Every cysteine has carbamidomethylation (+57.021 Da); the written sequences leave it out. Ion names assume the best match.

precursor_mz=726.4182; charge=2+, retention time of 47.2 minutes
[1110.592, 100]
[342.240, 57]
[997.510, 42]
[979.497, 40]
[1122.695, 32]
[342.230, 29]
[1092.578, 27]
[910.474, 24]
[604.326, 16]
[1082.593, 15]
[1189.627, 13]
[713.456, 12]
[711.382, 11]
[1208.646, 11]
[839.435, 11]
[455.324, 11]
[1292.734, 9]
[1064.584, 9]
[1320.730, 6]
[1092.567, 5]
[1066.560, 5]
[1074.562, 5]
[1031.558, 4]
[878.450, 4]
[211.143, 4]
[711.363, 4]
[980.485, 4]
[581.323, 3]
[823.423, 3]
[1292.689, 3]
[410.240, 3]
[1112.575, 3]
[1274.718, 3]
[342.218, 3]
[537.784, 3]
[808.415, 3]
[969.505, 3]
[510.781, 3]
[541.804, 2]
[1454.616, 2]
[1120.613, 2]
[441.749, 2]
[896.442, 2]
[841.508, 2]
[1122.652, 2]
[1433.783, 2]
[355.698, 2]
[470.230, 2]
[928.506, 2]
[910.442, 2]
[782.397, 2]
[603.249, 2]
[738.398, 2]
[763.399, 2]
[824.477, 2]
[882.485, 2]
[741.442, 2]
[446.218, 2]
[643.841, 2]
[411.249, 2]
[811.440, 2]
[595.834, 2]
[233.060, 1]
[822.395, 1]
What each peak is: 342.240: y3+ | 455.324: y4+ | 711.382: b6+ | 839.435: b7+ | 910.474: b8+ | 997.510: b9+ | 1110.592: b10+ | 604.326: b11++ | 1320.730: b12+ | 979.497: b9-H2O+ | 980.485: b9-NH3+ | 1092.578: b10-H2O+ | 1189.627: b11-H2O+ | 811.440: a7+ | 882.485: a8+ | 1082.593: a10+ | 1292.734: a12+ | 211.143: int. LP
Matches:
#1 TPDRLQQASLPLL (confidence 99%)
Elemental formula: C64H110N18O20
Error: +5.1 ppm
Share of listed intensity explained: 67%
Cleavages seen: 7 of 12
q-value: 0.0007
Protein: Chymotrypsinogen A (P00766)
Observed mass: 1450.822 Da
Order not fixed by the main ion series: T1-Q6

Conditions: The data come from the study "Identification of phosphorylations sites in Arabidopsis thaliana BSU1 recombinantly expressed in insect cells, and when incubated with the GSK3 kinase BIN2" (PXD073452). The sample was obtained from Arabidopsis thaliana. For digestion, chymotrypsin was used.